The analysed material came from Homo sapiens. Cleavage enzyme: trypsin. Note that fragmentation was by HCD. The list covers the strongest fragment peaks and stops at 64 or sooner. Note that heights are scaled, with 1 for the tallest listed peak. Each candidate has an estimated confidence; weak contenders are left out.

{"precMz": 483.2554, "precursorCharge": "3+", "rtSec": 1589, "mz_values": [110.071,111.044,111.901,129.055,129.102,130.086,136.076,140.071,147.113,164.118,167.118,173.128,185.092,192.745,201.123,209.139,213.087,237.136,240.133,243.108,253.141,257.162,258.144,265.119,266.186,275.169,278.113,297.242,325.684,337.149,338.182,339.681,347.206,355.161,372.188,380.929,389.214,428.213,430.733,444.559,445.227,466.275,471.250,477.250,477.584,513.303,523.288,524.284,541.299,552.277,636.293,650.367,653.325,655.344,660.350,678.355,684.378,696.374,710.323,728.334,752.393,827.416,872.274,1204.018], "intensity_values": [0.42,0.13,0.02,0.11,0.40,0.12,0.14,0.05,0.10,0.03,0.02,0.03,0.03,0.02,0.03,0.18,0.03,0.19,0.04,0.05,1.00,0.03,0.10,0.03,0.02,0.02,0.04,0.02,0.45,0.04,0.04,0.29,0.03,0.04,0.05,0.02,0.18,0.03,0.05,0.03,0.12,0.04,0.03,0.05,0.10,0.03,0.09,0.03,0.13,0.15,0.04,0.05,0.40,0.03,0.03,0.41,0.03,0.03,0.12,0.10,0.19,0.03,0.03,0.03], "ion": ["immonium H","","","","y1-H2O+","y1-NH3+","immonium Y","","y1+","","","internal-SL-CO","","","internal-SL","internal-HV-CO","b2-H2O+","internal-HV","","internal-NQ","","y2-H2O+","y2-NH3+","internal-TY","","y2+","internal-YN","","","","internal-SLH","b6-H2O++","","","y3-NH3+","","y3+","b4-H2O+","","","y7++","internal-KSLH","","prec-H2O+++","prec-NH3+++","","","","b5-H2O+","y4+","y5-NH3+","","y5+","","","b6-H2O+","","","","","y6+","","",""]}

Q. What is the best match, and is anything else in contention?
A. ETKSLHVTYNQK (almost certain)